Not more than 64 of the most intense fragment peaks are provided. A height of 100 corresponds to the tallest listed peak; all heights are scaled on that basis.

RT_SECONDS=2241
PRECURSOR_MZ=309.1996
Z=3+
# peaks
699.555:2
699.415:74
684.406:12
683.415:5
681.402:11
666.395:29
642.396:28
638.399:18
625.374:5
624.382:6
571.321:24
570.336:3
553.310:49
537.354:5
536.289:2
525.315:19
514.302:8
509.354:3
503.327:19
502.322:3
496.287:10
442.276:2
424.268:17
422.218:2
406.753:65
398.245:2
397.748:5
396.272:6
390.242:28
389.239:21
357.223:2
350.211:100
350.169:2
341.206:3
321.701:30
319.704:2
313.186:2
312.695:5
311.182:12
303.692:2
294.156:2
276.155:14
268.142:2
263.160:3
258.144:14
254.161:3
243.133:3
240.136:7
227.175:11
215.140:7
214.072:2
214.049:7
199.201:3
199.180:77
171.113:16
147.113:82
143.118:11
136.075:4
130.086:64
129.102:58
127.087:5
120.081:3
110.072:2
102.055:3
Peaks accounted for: 147.113 = y1, 276.155 = y2, 389.239 = y3, 642.396 = y5, 321.701 = y5^2, 699.415 = y6, 350.211 = y6^2, 406.753 = y7^2, 227.175 = b2, 537.354 = b5, 390.242 = b7^2, 129.102 = y1-H2O, 130.086 = y1-NH3, 258.144 = y2-H2O, 624.382 = y5-H2O, 312.695 = y5-H2O^2, 313.186 = y5-NH3^2, 681.402 = y6-H2O, 341.206 = y6-H2O^2, 397.748 = y7-H2O^2, 199.180 = a2, 509.354 = a5, 143.118 = internal-LG-CO, 171.113 = internal-LG, 215.140 = internal-LE-CO, 243.133 = internal-LE, 254.161 = internal-PR, 311.182 = internal-GPR, 424.268 = internal-LGPR, 496.287 = internal-PRLE, 102.055 = Imm-E
Match: ILGPRLEK
Confidence: secure
Modified residues: none
Chemical formula: C42H76N12O11
Calculated monoisotopic mass: 924.5757 Da
Precursor error: +1.4 ppm
Matched intensity: 75%
Protein match: Thioredoxin, mitochondrial (Txn2, P97493)
Protein positions: 95-102

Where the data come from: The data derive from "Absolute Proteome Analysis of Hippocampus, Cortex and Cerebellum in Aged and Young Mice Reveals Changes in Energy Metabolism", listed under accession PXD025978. The sample is from Mus musculus. The sample: strain: C57BL/10J; extract: SDS lysate, MED FASP LysC and trypsin digest. The proteins had been digested by trypsin. The peptide ions were fragmented by HCD; the mass spectrometer was Q Exactive HF.